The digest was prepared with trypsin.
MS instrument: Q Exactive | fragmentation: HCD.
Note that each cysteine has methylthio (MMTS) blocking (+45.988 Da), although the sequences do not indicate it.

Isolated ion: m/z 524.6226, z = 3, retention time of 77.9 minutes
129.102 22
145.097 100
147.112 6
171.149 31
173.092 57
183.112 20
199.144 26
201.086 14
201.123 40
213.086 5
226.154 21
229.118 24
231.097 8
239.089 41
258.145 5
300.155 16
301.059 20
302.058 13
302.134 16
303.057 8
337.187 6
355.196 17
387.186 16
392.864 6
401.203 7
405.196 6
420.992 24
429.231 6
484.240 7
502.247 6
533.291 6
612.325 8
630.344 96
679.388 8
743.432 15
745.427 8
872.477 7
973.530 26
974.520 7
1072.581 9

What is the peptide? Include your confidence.
1) TAEVVVTEIPKEEK, probability 99%

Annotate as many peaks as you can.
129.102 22 y1-H2O
145.097 100 a2
147.112 6 y1
171.149 31 internal-VV-CO
173.092 57 b2
183.112 20 internal-VT-H2O
199.144 26 internal-VV
201.086 14 internal-AE
201.123 40 internal-VT
213.086 5 internal-TE-H2O
226.154 21 internal-PK
229.118 24 internal-EV
231.097 8 internal-TE
239.089 41 ?
258.145 5 y2-H2O
300.155 16 internal-AEV
301.059 20 ?
302.058 13 ?
302.134 16 b3
303.057 8 ?
337.187 6 internal-PKE-H2O
355.196 17 internal-PKE
387.186 16 y3-H2O
392.864 6 ?
401.203 7 b4
405.196 6 y3
420.992 24 ?
429.231 6 internal-VVTE
484.240 7 internal-PKEE
502.247 6 ?
533.291 6 y4
612.325 8 y5-H2O
630.344 96 y5
679.388 8 ?
743.432 15 y6
745.427 8 ?
872.477 7 y7
973.530 26 y8
974.520 7 ?
1072.581 9 y9

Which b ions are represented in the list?
b2, b3 and b4.

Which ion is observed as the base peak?
The identity of the m/z 145.097 peak is a2: the first 2 residues (TA), charge 1+, minus CO.

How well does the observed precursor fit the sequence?
The calculated m/z is 524.6224, so the error is +0.4 ppm.